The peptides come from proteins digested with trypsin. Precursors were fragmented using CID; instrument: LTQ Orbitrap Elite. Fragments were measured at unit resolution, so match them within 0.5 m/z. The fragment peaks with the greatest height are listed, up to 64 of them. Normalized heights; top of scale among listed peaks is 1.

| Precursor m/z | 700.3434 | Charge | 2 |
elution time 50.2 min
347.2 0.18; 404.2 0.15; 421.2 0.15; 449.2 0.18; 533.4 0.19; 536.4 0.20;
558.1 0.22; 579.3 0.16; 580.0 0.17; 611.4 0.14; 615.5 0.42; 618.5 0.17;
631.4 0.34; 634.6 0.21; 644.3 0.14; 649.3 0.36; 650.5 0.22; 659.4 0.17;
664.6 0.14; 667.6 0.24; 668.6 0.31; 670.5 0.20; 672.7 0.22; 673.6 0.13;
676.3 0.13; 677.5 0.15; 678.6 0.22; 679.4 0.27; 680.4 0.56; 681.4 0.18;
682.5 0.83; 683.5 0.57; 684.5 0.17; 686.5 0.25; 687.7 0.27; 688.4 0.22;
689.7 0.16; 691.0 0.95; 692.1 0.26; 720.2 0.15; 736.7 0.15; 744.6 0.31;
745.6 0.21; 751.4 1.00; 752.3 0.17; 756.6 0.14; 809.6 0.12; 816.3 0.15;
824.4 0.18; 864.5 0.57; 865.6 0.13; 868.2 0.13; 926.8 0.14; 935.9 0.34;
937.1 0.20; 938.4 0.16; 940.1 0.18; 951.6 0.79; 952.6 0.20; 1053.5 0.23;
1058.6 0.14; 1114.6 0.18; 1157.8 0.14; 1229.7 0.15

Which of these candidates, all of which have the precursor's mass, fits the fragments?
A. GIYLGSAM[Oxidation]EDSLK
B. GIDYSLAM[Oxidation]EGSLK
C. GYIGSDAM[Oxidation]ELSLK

GIDYSLAM[Oxidation]EGSLK, choice B. How many b and y ions does each candidate match? 7 for A, 16 for B and 7 for C.

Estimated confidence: 99%
Ions assigned: 347.2 y3, 404.2 y4, 533.4 y5, 680.4 y6, 751.4 y7, 864.5 y8, 951.6 y9, 1114.6 y10, 1229.7 y11, 615.5 y11²⁺, 449.2 b4, 649.3 b6, 1053.5 b10, 631.4 b6-H2O, 421.2 a4, 691.0 precursor-H2O²⁺, 681.4 y6 13C, 752.3 y7 13C, 865.6 y8 13C, 952.6 y9 13C